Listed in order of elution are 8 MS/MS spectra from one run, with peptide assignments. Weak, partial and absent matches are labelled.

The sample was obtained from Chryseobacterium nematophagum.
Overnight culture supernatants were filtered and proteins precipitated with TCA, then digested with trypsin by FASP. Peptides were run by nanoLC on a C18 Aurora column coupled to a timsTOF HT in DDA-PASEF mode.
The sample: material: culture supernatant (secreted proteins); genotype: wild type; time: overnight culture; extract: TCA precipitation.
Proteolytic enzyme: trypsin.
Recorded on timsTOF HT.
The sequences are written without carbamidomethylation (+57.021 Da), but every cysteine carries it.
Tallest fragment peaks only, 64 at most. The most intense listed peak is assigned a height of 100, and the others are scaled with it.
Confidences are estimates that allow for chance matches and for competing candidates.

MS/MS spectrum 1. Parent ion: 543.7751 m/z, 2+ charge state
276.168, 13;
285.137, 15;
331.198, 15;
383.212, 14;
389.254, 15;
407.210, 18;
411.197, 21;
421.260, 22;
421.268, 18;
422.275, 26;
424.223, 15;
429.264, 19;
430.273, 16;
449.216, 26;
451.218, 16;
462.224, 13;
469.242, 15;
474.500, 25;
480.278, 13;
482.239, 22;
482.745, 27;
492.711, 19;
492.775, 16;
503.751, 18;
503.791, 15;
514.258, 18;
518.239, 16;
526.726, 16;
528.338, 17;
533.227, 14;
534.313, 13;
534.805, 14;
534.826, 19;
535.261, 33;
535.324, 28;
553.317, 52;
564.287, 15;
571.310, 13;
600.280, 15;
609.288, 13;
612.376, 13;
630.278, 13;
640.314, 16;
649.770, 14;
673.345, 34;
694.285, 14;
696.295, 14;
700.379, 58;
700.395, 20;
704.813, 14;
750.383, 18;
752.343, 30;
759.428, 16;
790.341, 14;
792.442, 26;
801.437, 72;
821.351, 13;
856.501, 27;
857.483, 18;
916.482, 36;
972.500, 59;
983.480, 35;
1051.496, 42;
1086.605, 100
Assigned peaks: 422.275 [y(3)] | 553.317 [y(4)] | 700.379 [y(5)] | 801.437 [y(6)] | 972.500 [y(8)] | 535.261 [prec-NH3++] | 407.210 [internal-MFK]
Peptide candidates:
1. NGNTFMFKK 99%

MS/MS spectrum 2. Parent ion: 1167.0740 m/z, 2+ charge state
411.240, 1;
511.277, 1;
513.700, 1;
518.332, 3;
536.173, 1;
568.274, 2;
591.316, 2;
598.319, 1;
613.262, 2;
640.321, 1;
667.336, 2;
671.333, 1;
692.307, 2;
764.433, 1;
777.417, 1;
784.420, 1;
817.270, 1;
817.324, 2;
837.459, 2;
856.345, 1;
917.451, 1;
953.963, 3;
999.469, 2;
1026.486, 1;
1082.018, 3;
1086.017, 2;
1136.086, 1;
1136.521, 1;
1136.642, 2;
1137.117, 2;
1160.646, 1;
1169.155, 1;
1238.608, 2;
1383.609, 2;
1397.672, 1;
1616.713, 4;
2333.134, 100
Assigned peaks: 518.332 [y(5)] | 777.417 [y(8)] | 568.274 [y(11)++] | 1383.609 [y(13)] | 692.307 [y(13)++] | 1082.018 [y(20)++] | 591.316 [b(6)] | 837.459 [b(8)] | 999.469 [b(19)-NH3++] | 2333.134 [prec]
Peptide candidates:
1. VASGIYFVLM(+15.99)TNEDGSDKATAK 90%

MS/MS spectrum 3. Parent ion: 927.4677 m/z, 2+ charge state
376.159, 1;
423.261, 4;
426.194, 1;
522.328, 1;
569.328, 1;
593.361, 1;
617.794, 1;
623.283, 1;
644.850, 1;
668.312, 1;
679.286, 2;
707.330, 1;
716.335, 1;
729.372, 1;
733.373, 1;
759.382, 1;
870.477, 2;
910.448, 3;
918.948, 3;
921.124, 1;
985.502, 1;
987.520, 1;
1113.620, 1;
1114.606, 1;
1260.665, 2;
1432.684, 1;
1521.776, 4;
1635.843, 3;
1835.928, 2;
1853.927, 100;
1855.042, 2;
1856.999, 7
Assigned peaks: 423.261 [y(3)] | 522.328 [y(4)] | 593.361 [y(5)] | 870.477 [y(7)] | 985.502 [y(8)] | 1260.665 [y(10)] | 1521.776 [y(12)] | 1635.843 [y(13)] | 716.335 [b(12)++] | 707.330 [b(12)-H2O++] | 918.948 [prec-NH3++] | 1853.927 [prec]
Peptide candidates:
1. FANNFFKDNYAVIYK 90%

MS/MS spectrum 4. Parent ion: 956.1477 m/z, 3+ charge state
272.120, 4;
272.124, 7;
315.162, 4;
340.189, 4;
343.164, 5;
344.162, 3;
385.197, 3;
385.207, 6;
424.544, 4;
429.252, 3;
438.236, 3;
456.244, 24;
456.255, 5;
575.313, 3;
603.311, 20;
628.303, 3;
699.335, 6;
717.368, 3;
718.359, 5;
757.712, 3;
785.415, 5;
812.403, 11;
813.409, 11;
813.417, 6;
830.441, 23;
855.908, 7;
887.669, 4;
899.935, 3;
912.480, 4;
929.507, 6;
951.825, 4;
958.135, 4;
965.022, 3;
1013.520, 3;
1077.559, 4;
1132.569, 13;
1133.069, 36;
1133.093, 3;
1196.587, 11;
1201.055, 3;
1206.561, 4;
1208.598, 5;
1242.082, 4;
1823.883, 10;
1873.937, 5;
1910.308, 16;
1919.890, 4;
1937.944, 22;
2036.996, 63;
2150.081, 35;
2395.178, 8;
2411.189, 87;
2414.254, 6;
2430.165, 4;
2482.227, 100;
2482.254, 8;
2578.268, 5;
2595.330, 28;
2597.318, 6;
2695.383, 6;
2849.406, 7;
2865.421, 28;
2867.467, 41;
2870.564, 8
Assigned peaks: 855.908 [y(15)++] | 1823.883 [y(16)] | 1937.944 [y(17)] | 2036.996 [y(18)] | 2150.081 [y(19)] | 1132.569 [y(20)++] | 2411.189 [y(21)] | 2482.227 [y(22)] | 2595.330 [y(23)] | 272.124 [b(3)] | 385.207 [b(4)] | 456.244 [b(5)] | 603.311 [b(6)] | 717.368 [b(7)] | 830.441 [b(8)] | 929.507 [b(9)] | 1873.937 [y(17)-CH4SO] | 1919.890 [y(17)-H2O] | 2578.268 [y(23)-NH3] | 438.236 [b(5)-H2O] | 699.335 [b(7)-H2O] | 813.417 [b(8)-NH3] | 912.480 [b(9)-NH3]
Peptide candidates:
1. GDVLAFNIVNIQDSSSNKDM(+15.99)ITNNLK 90%

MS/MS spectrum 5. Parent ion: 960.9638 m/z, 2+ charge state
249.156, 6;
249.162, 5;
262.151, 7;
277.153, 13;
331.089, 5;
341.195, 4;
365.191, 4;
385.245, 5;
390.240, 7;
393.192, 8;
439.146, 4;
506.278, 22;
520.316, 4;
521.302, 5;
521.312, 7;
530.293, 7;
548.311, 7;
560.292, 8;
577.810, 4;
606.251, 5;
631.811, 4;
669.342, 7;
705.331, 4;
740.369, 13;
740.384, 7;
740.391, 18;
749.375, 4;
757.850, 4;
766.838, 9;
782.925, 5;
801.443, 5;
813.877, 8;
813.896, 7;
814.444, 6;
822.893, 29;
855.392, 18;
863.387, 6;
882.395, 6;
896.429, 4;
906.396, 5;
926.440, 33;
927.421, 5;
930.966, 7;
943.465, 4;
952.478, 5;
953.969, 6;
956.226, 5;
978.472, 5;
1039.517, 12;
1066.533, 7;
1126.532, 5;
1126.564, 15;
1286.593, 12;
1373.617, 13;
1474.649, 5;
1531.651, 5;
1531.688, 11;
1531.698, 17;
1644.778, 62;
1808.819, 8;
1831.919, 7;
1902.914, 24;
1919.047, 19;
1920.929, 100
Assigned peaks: 262.151 [y(2)] | 393.192 [y(3)] | 506.278 [y(4)] | 669.342 [y(5)] | 740.369 [y(6)] | 855.392 [y(7)] | 926.440 [y(8)] | 1039.517 [y(9)] | 1126.564 [y(10)] | 1286.593 [y(11)] | 1373.617 [y(12)] | 1474.649 [y(13)] | 1531.688 [y(14)] | 1644.778 [y(15)] | 822.893 [y(15)++] | 277.153 [b(2)] | 390.240 [b(3)] | 548.311 [b(5)] | 882.395 [b(8)] | 1066.533 [b(10)] | 813.877 [y(15)-H2O++] | 530.293 [b(5)-H2O] | 249.162 [a(2)] | 520.316 [a(5)] | 1920.929 [prec]
Peptide candidates:
1. LYLGTSCSLADAYLMSR 99%

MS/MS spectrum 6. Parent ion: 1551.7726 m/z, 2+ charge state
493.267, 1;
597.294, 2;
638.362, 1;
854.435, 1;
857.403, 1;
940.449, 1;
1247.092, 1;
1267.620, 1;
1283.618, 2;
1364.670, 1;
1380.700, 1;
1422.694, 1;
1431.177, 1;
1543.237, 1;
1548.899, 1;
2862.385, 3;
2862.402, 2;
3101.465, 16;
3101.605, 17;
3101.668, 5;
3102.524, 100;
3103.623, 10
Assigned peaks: 1267.620 [y(12)] | 1380.700 [y(13)] | 1431.177 [y(27)++] | 1364.670 [b(13)] | 1422.694 [y(27)-NH3++] | 1543.237 [prec-NH3++] | 3102.524 [prec]
Peptide candidates:
1. GIAPNSTIDAYNFGTTVLAGNTAESTIFEK 60%

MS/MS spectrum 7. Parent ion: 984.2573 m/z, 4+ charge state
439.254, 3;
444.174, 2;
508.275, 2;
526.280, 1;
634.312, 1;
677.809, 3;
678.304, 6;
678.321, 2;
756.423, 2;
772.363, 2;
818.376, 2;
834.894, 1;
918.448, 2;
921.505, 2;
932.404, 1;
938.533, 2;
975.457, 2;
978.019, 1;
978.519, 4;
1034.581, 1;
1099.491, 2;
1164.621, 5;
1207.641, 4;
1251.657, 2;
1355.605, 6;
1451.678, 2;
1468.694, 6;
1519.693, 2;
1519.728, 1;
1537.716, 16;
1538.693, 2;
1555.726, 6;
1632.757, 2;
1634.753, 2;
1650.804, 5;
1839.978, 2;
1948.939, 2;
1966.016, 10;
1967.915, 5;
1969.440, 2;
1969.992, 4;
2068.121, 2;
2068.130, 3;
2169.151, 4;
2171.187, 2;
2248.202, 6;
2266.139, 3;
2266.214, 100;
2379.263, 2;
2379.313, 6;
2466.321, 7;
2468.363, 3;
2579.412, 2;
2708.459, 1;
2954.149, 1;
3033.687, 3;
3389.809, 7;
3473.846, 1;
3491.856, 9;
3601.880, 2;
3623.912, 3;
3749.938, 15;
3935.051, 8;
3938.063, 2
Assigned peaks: 938.533 [y(8)] | 978.019 [y(17)++] | 2068.121 [y(18)] | 2169.151 [y(19)] | 2266.214 [y(20)] | 2379.313 [y(21)] | 2466.321 [y(22)] | 2579.412 [y(23)] | 2708.459 [y(24)] | 3389.809 [y(31)] | 444.174 [b(4)] | 1355.605 [b(13)] | 678.304 [b(13)++] | 1468.694 [b(14)] | 1555.726 [b(15)] | 921.505 [y(8)-NH3] | 2248.202 [y(20)-H2O] | 3473.846 [y(32)-NH3] | 3601.880 [y(33)-H2O] | 1451.678 [b(14)-NH3] | 1537.716 [b(15)-H2O] | 1538.693 [b(15)-NH3] | 1650.804 [b(16)-H2O] | 439.254 [internal-PVEI]
Peptide candidates:
1. NAEETGDNAKPVEISLPTLNGEVENFKVYSFPVVVK 90%

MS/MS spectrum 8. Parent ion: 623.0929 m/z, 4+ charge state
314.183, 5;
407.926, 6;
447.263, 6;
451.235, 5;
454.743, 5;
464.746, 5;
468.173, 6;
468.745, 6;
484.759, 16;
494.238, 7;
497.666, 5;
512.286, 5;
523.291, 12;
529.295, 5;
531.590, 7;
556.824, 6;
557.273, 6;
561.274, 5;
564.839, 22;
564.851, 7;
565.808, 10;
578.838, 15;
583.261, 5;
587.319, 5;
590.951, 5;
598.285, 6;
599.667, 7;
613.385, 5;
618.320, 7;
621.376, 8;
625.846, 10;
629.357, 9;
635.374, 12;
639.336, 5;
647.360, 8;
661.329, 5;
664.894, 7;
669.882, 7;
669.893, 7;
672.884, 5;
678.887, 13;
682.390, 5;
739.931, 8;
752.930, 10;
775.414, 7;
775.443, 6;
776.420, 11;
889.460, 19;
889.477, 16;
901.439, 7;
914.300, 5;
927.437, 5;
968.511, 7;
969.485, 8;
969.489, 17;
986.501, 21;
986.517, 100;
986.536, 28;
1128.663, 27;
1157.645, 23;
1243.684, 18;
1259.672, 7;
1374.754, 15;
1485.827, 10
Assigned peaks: 775.414 [y(7)] | 889.460 [y(8)] | 986.517 [y(9)] | 578.838 [b(11)++] | 635.374 [b(12)++] | 678.887 [b(13)++] | 968.511 [y(9)-H2O] | 969.489 [y(9)-NH3] | 484.759 [y(9)-H2O++] | 669.882 [b(13)-H2O++] | 1485.827 [b(14)-H2O] | 598.285 [internal-PNSEGI]
Peptide candidates:
1. KLAASEKSEVIISFPNSEGILEK 90%